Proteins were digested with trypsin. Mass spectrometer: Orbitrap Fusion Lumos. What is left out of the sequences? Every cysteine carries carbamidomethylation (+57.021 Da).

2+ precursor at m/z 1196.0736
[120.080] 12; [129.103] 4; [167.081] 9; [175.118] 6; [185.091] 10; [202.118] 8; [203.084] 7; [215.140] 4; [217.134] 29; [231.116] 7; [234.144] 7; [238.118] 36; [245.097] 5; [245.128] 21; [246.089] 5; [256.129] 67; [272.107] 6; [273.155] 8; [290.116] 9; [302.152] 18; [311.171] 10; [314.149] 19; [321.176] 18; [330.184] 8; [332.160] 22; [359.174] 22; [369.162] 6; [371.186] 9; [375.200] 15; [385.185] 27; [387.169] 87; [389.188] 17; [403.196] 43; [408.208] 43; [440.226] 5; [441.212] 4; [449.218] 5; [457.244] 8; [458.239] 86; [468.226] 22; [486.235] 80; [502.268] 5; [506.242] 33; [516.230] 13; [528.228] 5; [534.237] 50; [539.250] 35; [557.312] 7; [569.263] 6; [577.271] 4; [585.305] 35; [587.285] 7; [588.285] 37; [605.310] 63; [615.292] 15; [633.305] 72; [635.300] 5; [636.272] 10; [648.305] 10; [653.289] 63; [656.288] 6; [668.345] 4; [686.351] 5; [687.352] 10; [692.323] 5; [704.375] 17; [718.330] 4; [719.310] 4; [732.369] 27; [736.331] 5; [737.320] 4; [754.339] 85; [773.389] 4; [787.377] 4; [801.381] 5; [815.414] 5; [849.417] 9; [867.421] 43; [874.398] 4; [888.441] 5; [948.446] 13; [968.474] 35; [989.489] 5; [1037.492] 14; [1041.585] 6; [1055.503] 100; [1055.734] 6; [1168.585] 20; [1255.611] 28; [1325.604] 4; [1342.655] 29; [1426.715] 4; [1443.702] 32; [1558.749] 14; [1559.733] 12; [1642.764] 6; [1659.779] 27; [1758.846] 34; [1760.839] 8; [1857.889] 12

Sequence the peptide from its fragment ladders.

The uncharged mass of the precursor at m/z 1196.0736 (2+) is 2390.133 Da.

y series, reading in from the C-terminus, initial value water plus a proton (19.018):
y2 234.144: +215.126 = possibly K + S
y3 321.176: +87.032 = S
y4 408.208: +87.032 = S
y5 539.250: +131.042 = M
y6 653.289: +114.039 = N
y7 754.339: +101.050 = T
y8 867.421: +113.082 = L/I
y9 968.474: +101.053 = T
y10 1055.503: +87.029 = S
y11 1168.585: +113.082 = L/I
y12 1255.611: +87.026 = S
y13 1342.655: +87.044 = S
y14 1443.702: +101.047 = T
y16 1659.779: +216.077 = possibly D + T, or E + S
y17 1758.846: +99.067 = V
Difference between MH+ and the last y ion: 632.29 = a gap of unknown composition

In the b series, reading runs from the N-terminus and begins at a proton (1.007):
b2 245.128: +244.121 = possibly F + P, or L/I + M
b3 332.160: +87.032 = S
b4 403.196: +71.036 = A
b5 534.237: +131.041 = M
b6 633.305: +99.068 = V
b7 732.369: +99.064 = V
b9 948.446: +216.077 = possibly D + T, or E + S

Putting the steps together: [244.121 Da]SAMVV[216.077 Da]TSSLSTLTNMSS[215.126 Da]. This is not a full sequence. L = Leu or Ile.

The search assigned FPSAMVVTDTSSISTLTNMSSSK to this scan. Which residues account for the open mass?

244.121 Da is FP, whose residues add up to 244.121.
216.077 Da is TD, whose residues add up to 216.075.
215.126 Da is SK, whose residues add up to 215.127.
The peptide's calculated mass is 2390.135 Da.

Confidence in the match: secure, 99%
Marked peaks: F immonium 120.080, y1-H2O 129.103, internal PS-H2O 167.081, internal PS 185.091, internal AM 203.084, internal TL 215.140, a2 217.134, internal MV 231.116, y2 234.144, internal PSA-H2O 238.118, b2 245.128, internal NM 246.089, internal PSA 256.129, internal SAM-H2O 272.107, internal SAM 290.116, internal AMV 302.152, b3-H2O 314.149, y3 321.176, internal MVV 330.184, b3 332.160, a4 375.200, b4-H2O 385.185, internal PSAM 387.169, b4 403.196, y4 408.208, internal PSAMV 486.235, a5 506.242, b5-H2O 516.230, b5 534.237, y5 539.250, internal PSAMVV 585.305, a6 605.310, b6-H2O 615.292, b6 633.305, y6-NH3 636.272, y6 653.289, a7 704.375, b7 732.369, y7-H2O 736.331, y7-NH3 737.320, y7 754.339, b8-H2O 815.414, y8-H2O 849.417, y8 867.421, b9 948.446, y9 968.474, y10-H2O 1037.492, y10 1055.503, y11 1168.585, y12 1255.611, y13-NH3 1325.604, y13 1342.655, y14 1443.702, y16-NH3 1642.764, y16 1659.779, y17 1758.846, y18 1857.889